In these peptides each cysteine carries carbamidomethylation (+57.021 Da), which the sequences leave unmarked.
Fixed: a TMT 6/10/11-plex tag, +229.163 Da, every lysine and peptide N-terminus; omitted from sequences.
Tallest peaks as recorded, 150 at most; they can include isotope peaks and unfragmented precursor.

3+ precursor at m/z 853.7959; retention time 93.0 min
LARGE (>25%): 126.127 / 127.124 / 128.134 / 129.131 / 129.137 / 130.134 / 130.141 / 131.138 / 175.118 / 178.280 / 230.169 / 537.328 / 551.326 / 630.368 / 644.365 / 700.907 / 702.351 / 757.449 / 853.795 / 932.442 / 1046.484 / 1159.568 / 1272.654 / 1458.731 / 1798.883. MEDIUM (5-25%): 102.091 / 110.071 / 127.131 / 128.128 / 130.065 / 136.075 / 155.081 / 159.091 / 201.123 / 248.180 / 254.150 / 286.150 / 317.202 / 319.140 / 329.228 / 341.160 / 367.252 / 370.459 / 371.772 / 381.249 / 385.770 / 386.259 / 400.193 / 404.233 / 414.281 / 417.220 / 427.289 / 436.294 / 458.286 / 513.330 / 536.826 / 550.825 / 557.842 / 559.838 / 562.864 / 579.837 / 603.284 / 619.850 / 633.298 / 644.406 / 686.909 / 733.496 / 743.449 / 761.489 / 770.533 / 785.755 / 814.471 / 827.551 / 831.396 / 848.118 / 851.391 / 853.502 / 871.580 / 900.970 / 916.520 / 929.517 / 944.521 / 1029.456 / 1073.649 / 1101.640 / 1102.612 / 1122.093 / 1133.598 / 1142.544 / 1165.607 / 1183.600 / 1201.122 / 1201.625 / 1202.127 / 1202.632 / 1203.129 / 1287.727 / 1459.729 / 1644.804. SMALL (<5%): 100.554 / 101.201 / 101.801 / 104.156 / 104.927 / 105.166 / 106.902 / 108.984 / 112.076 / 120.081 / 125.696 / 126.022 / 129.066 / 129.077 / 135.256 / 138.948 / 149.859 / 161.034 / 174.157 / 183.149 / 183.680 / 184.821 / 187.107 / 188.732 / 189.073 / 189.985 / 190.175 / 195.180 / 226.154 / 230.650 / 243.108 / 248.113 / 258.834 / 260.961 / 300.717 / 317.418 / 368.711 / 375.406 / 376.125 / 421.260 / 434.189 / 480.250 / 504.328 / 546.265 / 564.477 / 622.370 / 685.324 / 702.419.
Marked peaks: 126.13 = reporter ion, 127.12 = reporter ion, 127.13 = reporter ion, 128.13 = reporter ion, 128.13 = reporter ion, 129.13 = reporter ion, 129.14 = reporter ion, 130.13 = reporter ion, 130.14 = reporter ion, 131.14 = reporter ion, 155.08 = int PG, 159.09 = imm. W, 175.12 = y1, 230.17 = cleaved tag, 243.11 = int NQ, 286.15 = y2-NH3, 317.20 = b1, 341.16 = int PGW, 381.25 = b3++, 400.19 = y3-NH3, 404.23 = b2, 417.22 = y3, 421.26 = b4-NH3++, 458.29 = b5++, 546.27 = y4, 551.33 = b6++, 603.28 = y5, 644.37 = b7++, 685.32 = y6-NH3, 700.91 = b8++, 702.35 = y6, 733.50 = a3, 757.45 = b9++, 761.49 = b3, 814.47 = b10++, 831.40 = y7, 848.12 = p-NH3+++, 853.80 = p+++, 929.52 = b12++, 932.44 = y8, 1029.46 = y9-NH3, 1046.48 = y9, 1073.65 = a6, 1101.64 = b6, 1122.09 = y17++, 1142.54 = y10-NH3, 1159.57 = y10, 1272.65 = y11, 1287.73 = b7, 1458.73 = y12, 1459.73 = y12 iso1, 1644.80 = y13, 1798.88 = y15
Putative IDs:
1. SSKPGWWLLNTEVGENQR (99%)
Modified residues: only the fixed ones; Monoisotopic mass: 2558.3647 Da; Matched intensity: 60%; Bond coverage: 15 of 17

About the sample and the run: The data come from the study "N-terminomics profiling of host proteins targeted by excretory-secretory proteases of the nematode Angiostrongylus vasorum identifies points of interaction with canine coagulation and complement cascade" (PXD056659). Species listed for the study: Canis lupus familiaris and Angiostrongylus vasorum. The sample: material: serum; health: healthy; tmt channels: Angiostrongylus vasorum ESP-treated and PBS control, 5 dogs each; extract: post-polymer N-terminal peptides (TAILS). Enzyme used for proteolysis: trypsin. Measured on Orbitrap Fusion Lumos (HCD).